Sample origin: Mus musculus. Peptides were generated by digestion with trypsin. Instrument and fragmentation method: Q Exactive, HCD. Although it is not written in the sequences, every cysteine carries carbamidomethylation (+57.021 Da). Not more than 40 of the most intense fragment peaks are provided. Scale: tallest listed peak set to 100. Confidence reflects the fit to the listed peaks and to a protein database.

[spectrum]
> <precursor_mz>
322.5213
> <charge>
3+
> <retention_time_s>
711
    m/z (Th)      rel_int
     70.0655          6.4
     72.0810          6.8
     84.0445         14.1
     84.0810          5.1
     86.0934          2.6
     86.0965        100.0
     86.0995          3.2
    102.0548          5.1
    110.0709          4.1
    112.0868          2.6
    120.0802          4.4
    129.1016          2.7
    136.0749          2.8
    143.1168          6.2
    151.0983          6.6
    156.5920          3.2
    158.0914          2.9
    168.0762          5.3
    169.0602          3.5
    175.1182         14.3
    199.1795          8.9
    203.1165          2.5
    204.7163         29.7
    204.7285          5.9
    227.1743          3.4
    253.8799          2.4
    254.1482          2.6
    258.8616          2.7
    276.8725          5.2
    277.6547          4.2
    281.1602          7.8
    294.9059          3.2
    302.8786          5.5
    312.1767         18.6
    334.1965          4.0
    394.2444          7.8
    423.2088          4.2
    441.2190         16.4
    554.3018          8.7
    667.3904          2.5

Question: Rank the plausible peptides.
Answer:
  QGILLEHR, high

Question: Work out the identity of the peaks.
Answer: y1 (175.1182) | y2 (312.1767) | y2++ (156.5920) | y3 (441.2190) | y4 (554.3018) | y4++ (277.6547) | y5 (667.3904) | y5++ (334.1965) | y3-H2O (423.2088) | b2-H2O (168.0762) | b2-NH3 (169.0602) | b3-H2O (281.1602) | b4-H2O (394.2444) | a2 (158.0914) | int(IL-CO) (199.1795) | int(IL) (227.1743) | imm(E-H2O) (84.0445) | imm(L/I) (86.0965) | imm(E) (102.0548) | imm(H) (110.0709) | imm(R-NH3) (112.0868)

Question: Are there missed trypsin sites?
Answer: There are none.